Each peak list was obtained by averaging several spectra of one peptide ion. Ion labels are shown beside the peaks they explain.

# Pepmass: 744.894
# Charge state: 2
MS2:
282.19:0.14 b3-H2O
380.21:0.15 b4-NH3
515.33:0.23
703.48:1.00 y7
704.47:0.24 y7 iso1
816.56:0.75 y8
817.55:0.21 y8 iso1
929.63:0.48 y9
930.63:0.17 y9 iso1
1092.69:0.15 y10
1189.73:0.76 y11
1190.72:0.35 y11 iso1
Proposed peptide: QGNPYLIGTGALER
Conf.: very likely
Could also be: none
Elemental formula: C65H105N19O21
Calculated mass: 1487.7732 Da
Cleavages seen: 5 of 13
Residues whose order the peaks leave open: Q1-N3, G8-R14

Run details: Sample species: Zea mays. Note that fragmentation was by HCD. Fragment tolerance: 0.5 m/z.